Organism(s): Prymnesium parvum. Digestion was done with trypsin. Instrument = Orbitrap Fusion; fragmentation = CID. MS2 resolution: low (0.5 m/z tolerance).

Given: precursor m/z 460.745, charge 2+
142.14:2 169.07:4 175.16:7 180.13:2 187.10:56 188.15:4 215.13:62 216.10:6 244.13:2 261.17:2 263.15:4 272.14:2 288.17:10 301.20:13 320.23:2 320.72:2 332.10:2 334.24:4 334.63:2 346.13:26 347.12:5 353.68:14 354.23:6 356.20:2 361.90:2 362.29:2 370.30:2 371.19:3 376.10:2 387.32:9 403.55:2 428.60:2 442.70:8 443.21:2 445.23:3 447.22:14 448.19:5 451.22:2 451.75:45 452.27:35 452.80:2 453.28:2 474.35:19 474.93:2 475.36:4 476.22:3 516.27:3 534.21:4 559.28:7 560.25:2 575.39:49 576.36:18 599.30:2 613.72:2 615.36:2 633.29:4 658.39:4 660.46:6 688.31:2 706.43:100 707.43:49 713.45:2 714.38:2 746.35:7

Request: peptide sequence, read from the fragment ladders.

Precursor m/z = 460.745, charge = 2+, neutral mass = 919.475 Da.

Beginning at water plus a proton (19.018), read the y ions from the C-terminus:
y1 175.16: +156.14 = R
y2 288.17: +113.01 = L/I
y3 387.32: +99.15 = V
y4 474.35: +87.03 = S
y5 575.39: +101.04 = T
y6 706.43: +131.04 = M
From the final y ion to the whole peptide (MH+): 214.05 = a gap consistent with D + V, or L/I + T

Here is the b series, read from the N-terminus and starting from a proton (1.007):
b2 215.13: +214.12 = a gap consistent with D + V, or L/I + T
b3 346.13: +131.00 = M
b4 447.22: +101.09 = T
b5 534.21: +86.99 = S
b6 633.29: +99.08 = V
b7 746.35: +113.06 = L/I
Going from the last b ion to the whole peptide (MH+ minus water): 156.12 = R

These steps get as far as [214.12 Da]MTSVLR, leaving the gaps open. I and L are not distinguished.

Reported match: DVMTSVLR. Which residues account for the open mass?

Gap 214.12 -> DV (214.095)
Total: 919.480 Da calculated, 919.475 Da from the precursor.

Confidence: 99%
Fragment ions:
- 175.16: y1
- 187.10: a2
- 215.13: b2
- 288.17: y2
- 346.13: b3
- 353.68: y6(2+)
- 387.32: y3
- 447.22: b4
- 448.19: b4 isotope
- 451.75: prec-18(2+)
- 474.35: y4
- 516.27: b5-18
- 534.21: b5
- 575.39: y5
- 576.36: y5 isotope
- 615.36: b6-18
- 633.29: b6
- 706.43: y6
- 707.43: y6 isotope
- 746.35: b7